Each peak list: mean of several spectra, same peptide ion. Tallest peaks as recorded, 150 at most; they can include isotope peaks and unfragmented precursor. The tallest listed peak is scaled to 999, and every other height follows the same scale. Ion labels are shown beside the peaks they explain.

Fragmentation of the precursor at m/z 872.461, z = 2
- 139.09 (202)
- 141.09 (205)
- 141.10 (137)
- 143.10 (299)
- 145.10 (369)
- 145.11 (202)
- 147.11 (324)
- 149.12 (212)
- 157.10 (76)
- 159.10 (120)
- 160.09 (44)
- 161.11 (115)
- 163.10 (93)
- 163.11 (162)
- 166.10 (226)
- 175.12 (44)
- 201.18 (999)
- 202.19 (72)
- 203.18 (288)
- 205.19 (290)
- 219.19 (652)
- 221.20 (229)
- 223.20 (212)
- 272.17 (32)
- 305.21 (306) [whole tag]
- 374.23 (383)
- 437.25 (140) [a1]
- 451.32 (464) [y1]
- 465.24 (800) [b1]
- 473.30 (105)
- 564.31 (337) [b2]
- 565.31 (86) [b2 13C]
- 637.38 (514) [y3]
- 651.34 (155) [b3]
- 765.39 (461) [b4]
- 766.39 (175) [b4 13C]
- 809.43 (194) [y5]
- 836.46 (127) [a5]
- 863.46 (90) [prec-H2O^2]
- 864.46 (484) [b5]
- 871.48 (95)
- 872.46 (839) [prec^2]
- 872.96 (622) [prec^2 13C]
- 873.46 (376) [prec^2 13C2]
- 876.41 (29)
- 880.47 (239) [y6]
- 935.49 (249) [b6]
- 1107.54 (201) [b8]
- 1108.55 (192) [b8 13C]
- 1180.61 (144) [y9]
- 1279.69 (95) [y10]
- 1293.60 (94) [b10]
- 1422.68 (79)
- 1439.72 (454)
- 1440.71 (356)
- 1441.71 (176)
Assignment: [+304.2054]-C[+57.0215]VSNVAGDGEK[+304.2054], probability 99%
PTMs: an iTRAQ 8-plex tag on the N-terminus, carbamidomethylation on C1 and an iTRAQ 8-plex tag on K11 | Theoretical neutral mass: 1742.9083 Da | Cleavages seen: 8 of 10 | Order not shown by the fragments: G7-D8, G9-E10

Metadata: The biological material was derived from Escherichia coli. Method used for fragmentation: HCD.